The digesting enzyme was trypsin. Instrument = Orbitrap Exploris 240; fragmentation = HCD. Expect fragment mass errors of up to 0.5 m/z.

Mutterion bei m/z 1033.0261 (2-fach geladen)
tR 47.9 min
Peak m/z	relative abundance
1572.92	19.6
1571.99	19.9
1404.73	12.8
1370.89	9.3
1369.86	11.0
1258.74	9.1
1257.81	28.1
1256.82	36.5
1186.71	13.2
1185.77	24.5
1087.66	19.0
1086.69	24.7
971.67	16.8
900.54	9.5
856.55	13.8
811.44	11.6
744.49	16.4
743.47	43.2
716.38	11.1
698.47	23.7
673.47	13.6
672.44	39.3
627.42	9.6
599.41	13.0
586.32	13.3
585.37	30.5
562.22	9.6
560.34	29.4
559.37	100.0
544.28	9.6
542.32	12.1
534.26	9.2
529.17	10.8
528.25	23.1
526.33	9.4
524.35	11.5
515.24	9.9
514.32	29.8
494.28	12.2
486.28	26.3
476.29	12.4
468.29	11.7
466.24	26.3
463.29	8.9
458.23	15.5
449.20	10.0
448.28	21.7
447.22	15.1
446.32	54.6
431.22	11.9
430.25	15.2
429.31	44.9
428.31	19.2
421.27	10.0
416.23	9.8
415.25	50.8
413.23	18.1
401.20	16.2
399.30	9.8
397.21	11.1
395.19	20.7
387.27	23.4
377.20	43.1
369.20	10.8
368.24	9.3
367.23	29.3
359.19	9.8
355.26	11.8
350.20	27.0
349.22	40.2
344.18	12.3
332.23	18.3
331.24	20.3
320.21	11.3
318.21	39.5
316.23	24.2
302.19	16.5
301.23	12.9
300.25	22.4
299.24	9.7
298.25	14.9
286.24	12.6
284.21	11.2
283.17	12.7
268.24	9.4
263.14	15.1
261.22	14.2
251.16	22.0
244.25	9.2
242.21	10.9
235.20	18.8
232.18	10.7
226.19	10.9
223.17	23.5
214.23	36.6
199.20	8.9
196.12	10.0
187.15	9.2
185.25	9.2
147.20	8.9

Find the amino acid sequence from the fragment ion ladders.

Precursor record: m/z 1033.0261 | charge 2+ | neutral mass 2064.038 Da.

The y series is read from the C-terminus and starts from water plus a proton (19.018):
y1 147.20: +128.18 = K/Q
y2 261.22: +114.02 = N
y3 318.21: +56.99 = G
y4 446.32: +128.11 = K/Q
y5 559.37: +113.05 = L/I
y6 672.44: +113.07 = L/I
y7 743.47: +71.03 = A
y8 856.55: +113.08 = L/I
y9 971.67: +115.12 = D
y10 1086.69: +115.02 = D
y11 1185.77: +99.08 = V
y12 1256.82: +71.05 = A
y13 1369.86: +113.04 = L/I
y15 1571.99: +202.13 = maybe A + M, or C + V, or D + S, or T + T; order not shown
Spacing between the final y ion and MH+: 493.05 = a gap (residues unknown)

b series read N-terminus first; origin at a proton (1.007):
b 232.18: +231.17 = maybe C + K/Q; order not shown
b 395.19: +163.01 = Y
b 494.28: +99.09 = V

That gives [gap 231.17]YV[gap 202.13]LAVDDLALL(K/Q)GN(K/Q); these steps do not settle the rest. L = Leu or Ile.

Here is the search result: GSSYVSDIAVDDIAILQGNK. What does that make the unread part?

GSS accounts for the 231.17 gap (calc. 231.086).
SD accounts for the 202.13 gap (calc. 202.059).
Total: 2064.038 Da calculated, 2064.038 Da from the precursor.

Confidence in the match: secure, 99%
Annotated peaks:
y1 147.20
y2 261.22
y3 318.21
y4 446.32
y5 559.37
y6 672.44
y7 743.47
y8 856.55
y9 971.67
y10 1086.69
y11 1185.77
y12 1256.82
y13 1369.86
y15 1571.99
b3 232.18
b4 395.19
b5 494.28
y3-H2O 300.25
y4-H2O 428.31
y4-NH3 429.31
y5-NH3 542.32
b3-H2O 214.23
b4-H2O 377.20
b5-H2O 476.29
a4 367.23
a5 466.24
y4-NH3+i 430.25
y4+i 447.22
y5+i 560.34
y6+i 673.47
y7+i 744.49
y10+i 1087.66
y11+i 1186.71
y12+i 1257.81
y13+i 1370.89
y15+i 1572.92